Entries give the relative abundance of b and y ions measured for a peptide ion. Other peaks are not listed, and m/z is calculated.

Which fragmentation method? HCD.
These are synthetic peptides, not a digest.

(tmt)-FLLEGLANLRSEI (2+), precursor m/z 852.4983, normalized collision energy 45
• 132.102 / 1 y1
• 377.239 / 100 b1
• 458.267 / 2 y8 2+
• 490.323 / 63 b2
• 504.278 / 11 y4
• 603.407 / 35 b3
• 617.362 / 5 y5
• 731.405 / 6 y6
• 732.449 / 27 b4
• 789.471 / 70 b5
• 802.442 / 8 y7
• 902.555 / 23 b6
• 915.526 / 3 y8
• 972.547 / 24 y9
• 973.592 / 17 b7
• 1087.635 / 8 b8
• 1101.590 / 18 y10
• 1200.719 / 2 b9
• 1214.674 / 14 y11
• 1327.758 / 7 y12

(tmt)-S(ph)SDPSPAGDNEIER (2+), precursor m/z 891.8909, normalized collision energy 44
• 175.119 / 100 y1
• 304.162 / 15 y2
• 397.169 / 10 b1
• 417.246 / 33 y3
• 484.201 / 5 b2
• 500.738 / 2 y9 2+
• 546.288 / 8 y4
• 599.228 / 22 b3
• 660.331 / 74 y5
• 775.358 / 4 y6
• 783.312 / 4 b5
• 832.380 / 9 y7
• 903.417 / 5 y8
• 1000.469 / 18 y9
• 1087.501 / 4 y10
• 1184.554 / 69 y11

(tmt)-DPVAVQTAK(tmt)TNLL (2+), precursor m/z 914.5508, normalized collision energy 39
• 345.197 / 100 b1
• 442.250 / 10 b2
• 541.318 / 18 b3
• 612.355 / 26 b4
• 644.395 / 1 y10 2+
• 684.916 / 6 b9 2+
• 711.424 / 12 b5
• 735.440 / 2 b10 2+
• 792.461 / 8 b11 2+
• 817.534 / 6 y5
• 839.482 / 7 b6
• 849.004 / 2 b12 2+
• 888.572 / 4 y6
• 940.530 / 3 b7
• 989.619 / 5 y7
• 1011.567 / 2 b8
• 1117.678 / 5 y8
• 1216.746 / 3 y9
• 1287.783 / 3 y10
• 1483.905 / 4 y12

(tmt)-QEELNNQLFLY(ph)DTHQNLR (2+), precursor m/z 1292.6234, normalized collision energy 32
• 175.119 / 26 y1
• 288.203 / 12 y2
• 358.229 / 33 b1
• 402.246 / 17 y3
• 487.271 / 39 b2
• 530.305 / 21 y4
• 616.314 / 47 b3
• 667.363 / 13 y5
• 729.398 / 28 b4
• 768.411 / 100 y6
• 843.441 / 27 b5
• 883.438 / 22 y7
• 957.484 / 23 b6
• 1085.542 / 25 b7
• 1126.468 / 20 y8
• 1198.627 / 43 b8
• 1239.552 / 18 y9
• 1345.695 / 25 b9
• 1386.620 / 37 y10
• 1458.779 / 16 b10
• 1499.704 / 13 y11
• 1741.806 / 9 y13
• 1816.836 / 15 b12

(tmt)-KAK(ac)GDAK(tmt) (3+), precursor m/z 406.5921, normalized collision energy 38
• 224.160 / 2 y2 2+
• 281.674 / 1 y3 2+
• 300.208 / 21 b3 2+
• 328.718 / 9 b4 2+
• 358.265 / 16 b1
• 376.276 / 100 y1
• 386.232 / 13 b5 2+
• 395.237 / 3 y5 2+
• 421.750 / 2 b6 2+
• 429.302 / 39 b2
• 430.756 / 1 y6 2+
• 447.313 / 100 y2
• 562.340 / 27 y3
• 599.408 / 6 b3
• 619.361 / 68 y4
• 656.429 / 5 b4
• 771.456 / 4 b5

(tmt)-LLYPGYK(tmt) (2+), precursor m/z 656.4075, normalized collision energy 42
• 343.254 / 100 b1
• 347.210 / 2 y4 2+
• 376.276 / 25 y1
• 456.338 / 68 b2
• 539.339 / 8 y2
• 596.361 / 11 y3
• 619.402 / 20 b3
• 693.413 / 62 y4
• 773.476 / 2 b5
• 856.477 / 10 y5
• 969.561 / 3 y6

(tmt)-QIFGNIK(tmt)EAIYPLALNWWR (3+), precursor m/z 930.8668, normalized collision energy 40
• 120.081 / 32 imm F
• 175.119 / 61 y1
• 358.229 / 100 b1
• 361.198 / 16 y2
• 471.313 / 51 b2
• 618.381 / 28 b3
• 630.397 / 25 b7 2+
• 661.320 / 15 y4
• 675.403 / 20 b4
• 694.919 / 73 b8 2+
• 730.437 / 62 b9 2+
• 786.979 / 65 b10 2+
• 789.446 / 52 b5
• 845.442 / 21 y6
• 868.511 / 40 b11 2+
• 945.035 / 19 y13 2+
• 958.526 / 16 y7
• 1055.578 / 80 y8
• 1160.644 / 23 y17 2+
• 1218.642 / 44 y9
• 1331.726 / 30 y10
• 1402.763 / 35 y11

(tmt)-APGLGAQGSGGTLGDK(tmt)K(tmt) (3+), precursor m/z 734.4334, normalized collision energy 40
• 301.207 / 100 b1
• 367.270 / 63 y2 2+
• 376.276 / 21 y1
• 398.260 / 4 b2
• 424.784 / 3 y3 2+
• 453.295 / 10 y4 2+
• 455.282 / 18 b3
• 509.837 / 8 y5 2+
• 560.361 / 4 y6 2+
• 568.366 / 17 b4
• 588.871 / 5 y7 2+
• 617.382 / 9 y8 2+
• 625.387 / 27 b5
• 660.898 / 7 y9 2+
• 689.409 / 18 y10 2+
• 696.424 / 17 b6
• 733.534 / 30 y2
• 753.438 / 8 y11 2+
• 788.957 / 6 y12 2+
• 817.467 / 14 y13 2+
• 824.483 / 8 b7
• 848.561 / 4 y3
• 874.009 / 7 y14 2+
• 881.504 / 4 b8
• 902.520 / 6 y15 2+
• 905.582 / 18 y4
• 913.512 / 1 b16 2+
• 951.046 / 27 y16 2+
• 968.536 / 3 b9
• 1018.666 / 7 y5
• 1025.558 / 2 b10
• 1082.579 / 2 b11
• 1119.714 / 3 y6
• 1176.735 / 4 y7
• 1183.627 / 3 b12
• 1233.757 / 7 y8
• 1296.711 / 1 b13
• 1320.789 / 4 y9
• 1377.810 / 10 y10
• 1468.759 / 4 b15
• 1505.869 / 1 y11
• 1576.906 / 1 y12
• 1633.927 / 1 y13
• 1747.011 / 2 y14

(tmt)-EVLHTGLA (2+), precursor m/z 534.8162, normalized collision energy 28
• 203.139 / 8 y2
• 354.716 / 47 b4 2+
• 355.713 / 4 y7 2+
• 359.213 / 2 b1
• 361.208 / 13 y4
• 405.240 / 51 b5 2+
• 433.750 / 100 b6 2+
• 458.281 / 11 b2
• 490.292 / 65 b7 2+
• 498.267 / 4 y5
• 571.365 / 48 b3
• 708.424 / 37 b4
• 809.472 / 2 b5
• 866.493 / 3 b6

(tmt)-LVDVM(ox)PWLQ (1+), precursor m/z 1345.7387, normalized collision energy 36
• 147.076 / 2 y1
• 260.160 / 3 y2
• 343.254 / 20 b1
• 442.323 / 12 b2
• 543.293 / 4 y4
• 557.350 / 100 b3
• 656.418 / 40 b4
• 803.453 / 8 b5
• 1086.586 / 1 b7